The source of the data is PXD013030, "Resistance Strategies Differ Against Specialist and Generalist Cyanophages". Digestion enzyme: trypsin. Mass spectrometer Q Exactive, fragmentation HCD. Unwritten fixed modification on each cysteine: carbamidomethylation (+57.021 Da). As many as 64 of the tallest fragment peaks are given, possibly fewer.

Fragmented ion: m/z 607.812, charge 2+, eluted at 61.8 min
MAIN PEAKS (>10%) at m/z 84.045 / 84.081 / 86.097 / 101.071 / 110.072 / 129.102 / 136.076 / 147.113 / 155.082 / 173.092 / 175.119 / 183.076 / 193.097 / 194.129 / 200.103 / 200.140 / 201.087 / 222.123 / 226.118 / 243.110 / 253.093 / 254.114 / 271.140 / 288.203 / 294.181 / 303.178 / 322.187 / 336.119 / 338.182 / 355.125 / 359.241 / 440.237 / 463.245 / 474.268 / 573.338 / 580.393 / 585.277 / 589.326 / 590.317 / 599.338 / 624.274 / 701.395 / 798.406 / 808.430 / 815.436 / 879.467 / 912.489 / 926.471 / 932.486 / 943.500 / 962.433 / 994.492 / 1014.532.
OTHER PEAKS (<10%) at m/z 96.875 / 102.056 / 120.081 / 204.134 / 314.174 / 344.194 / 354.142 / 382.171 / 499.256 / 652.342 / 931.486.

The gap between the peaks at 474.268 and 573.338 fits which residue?
A residue mass of 99.068, that of valine (V), matches the observed gap of 99.070.

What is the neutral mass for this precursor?
First m/z − 1.00728, then × 2: 1213.609 Da.

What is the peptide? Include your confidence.
1. EAAQNQVN[Deamidated]ALR | very strong, 99%

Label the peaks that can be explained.
y_4	474.27
y_7	815.44
y_1	175.12
y_5	573.34
y_3	359.24
internal AQ	200.10
y_6	701.40
b_2	201.09
a_2	173.09
Q immonium	101.07
y_2	288.20
internal AAQ	271.14
L/I immonium	86.10
y_8	943.50
y_9	1014.53
y_8-NH3	926.47
b_2-H2O	183.08
b_3-H2O	254.11
b_6-H2O	624.27
internal QN	243.11
E-H2O immonium	84.05
y_7-NH3	798.41
b_4-H2O	382.17
y_9-NH3²⁺	499.26
a_1	102.06

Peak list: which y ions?
y1, y2, y3, y4, y5, y6, y7, y8 and y9.

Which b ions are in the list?
b2.